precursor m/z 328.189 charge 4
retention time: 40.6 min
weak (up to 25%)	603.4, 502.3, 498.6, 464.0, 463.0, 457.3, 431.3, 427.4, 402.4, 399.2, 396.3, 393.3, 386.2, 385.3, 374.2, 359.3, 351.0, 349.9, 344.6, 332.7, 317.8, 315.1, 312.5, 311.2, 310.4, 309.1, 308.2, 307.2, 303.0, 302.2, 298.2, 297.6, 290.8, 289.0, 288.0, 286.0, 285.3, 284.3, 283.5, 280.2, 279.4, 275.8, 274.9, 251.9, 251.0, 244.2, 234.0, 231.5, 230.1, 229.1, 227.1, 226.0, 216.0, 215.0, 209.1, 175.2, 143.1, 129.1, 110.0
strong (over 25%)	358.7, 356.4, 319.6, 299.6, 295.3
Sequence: DKAAAHLTAGAKR
How sure: firm, 99%
Mods: none; Elemental formula: C55H96N20O17; Theoretical neutral mass: 1308.7262 Da; Intensity explained: 34%; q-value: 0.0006
Fragment ions:
| m/z | ion |
|---|---|
| 175.2 | y1 |
| 502.3 | y5 |
| 302.2 | y6^2+ |
| 358.7 | y7^2+ |
| 427.4 | y8^2+ |
| 463.0 | y9^2+ |
| 309.1 | y9^3+ |
| 356.4 | y11^3+ |
| 315.1 | b3 |
| 457.3 | b5 |
| 297.6 | b6^2+ |
| 349.9 | y7-H2O^2+ |
| 226.0 | b2-H2O |
| 285.3 | y8^3+ or y2-H2O |
| 110.0 | imm. H |

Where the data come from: The protein sample was treated with trypsin for digestion. Acquisition details: instrument LTQ Orbitrap, fragmentation CID. The fragment scans are low resolution (about ±0.5 m/z).